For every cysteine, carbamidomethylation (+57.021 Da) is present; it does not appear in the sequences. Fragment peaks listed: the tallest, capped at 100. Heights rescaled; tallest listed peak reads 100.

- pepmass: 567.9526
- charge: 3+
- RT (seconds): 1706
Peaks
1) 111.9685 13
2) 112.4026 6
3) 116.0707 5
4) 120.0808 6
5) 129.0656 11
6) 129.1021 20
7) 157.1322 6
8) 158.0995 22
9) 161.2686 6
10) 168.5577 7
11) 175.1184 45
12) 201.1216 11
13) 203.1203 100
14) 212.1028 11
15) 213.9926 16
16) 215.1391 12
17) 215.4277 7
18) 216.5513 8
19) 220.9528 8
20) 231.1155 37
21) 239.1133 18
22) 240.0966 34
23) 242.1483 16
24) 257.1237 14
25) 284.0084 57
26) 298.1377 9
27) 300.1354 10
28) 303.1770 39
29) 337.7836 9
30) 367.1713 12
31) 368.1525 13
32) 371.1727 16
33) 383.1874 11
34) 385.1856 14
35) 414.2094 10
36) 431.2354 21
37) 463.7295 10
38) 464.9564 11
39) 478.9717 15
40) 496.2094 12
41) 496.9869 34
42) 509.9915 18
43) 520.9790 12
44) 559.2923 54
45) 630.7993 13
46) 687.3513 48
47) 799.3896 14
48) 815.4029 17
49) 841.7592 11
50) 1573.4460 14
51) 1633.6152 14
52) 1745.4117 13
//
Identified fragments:
175.1184,y1
303.1770,y2
431.2354,y3
559.2923,y4
687.3513,y5
815.4029,y6
231.1155,b2
414.2094,y3-NH3
300.1354,b3-H2O
371.1727,b4-H2O
203.1203,a2
242.1483,int. LQ
257.1237,int. QQ
Candidate: MVSALQQQQQQQQR with an M+1 precursor, probability 0.90
Calculated mass: 1699.8424 Da | Taxon: Homo sapiens | Precursor neutral mass: 1700.836 Da (M+1 peak)

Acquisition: Sample from Homo sapiens. Digestion enzyme: trypsin. MS/MS fragmentation: HCD.